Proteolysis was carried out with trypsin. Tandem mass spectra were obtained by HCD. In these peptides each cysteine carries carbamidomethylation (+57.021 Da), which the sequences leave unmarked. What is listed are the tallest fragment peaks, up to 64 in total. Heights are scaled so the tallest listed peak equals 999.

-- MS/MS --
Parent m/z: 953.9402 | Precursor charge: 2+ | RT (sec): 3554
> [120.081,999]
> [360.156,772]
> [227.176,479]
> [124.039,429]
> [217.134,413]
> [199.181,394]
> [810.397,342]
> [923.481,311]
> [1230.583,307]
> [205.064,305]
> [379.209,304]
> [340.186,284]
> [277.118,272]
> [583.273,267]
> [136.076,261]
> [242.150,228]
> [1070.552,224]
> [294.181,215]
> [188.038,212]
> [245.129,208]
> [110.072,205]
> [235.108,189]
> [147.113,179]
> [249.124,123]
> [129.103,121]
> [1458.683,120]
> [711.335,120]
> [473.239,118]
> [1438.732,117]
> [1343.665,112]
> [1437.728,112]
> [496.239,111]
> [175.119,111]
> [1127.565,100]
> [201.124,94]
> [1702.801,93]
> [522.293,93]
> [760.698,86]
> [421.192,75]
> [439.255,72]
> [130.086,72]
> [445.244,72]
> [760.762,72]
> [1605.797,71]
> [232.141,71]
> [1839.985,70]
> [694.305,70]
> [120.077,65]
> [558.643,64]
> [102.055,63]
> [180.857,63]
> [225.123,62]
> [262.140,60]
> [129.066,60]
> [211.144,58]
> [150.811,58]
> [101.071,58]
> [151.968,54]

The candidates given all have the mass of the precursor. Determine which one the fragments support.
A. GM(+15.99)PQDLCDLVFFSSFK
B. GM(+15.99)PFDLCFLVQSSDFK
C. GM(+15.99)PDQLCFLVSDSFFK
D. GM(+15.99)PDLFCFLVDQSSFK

Option B.

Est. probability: 99%
Peak annotations:
| m/z | ion |
|---|---|
| 101.071 | immonium Q |
| 120.081 | immonium F |
| 129.103 | y1-H2O |
| 130.086 | y1-NH3 |
| 147.113 | y1 |
| 205.064 | b2 |
| 294.181 | y2 |
| 360.156 | int. PFD |
| 421.192 | int. LCF |
| 473.239 | int. PFDL |
| 496.239 | y4 |
| 583.273 | y5 |
| 694.305 | y6-NH3 |
| 711.335 | y6 |
| 810.397 | y7 |
| 923.481 | y8 |
| 1070.552 | y9 |
| 1230.583 | y10 |
| 1343.665 | y11 |
| 1458.683 | y12 |
| 1702.801 | y14 |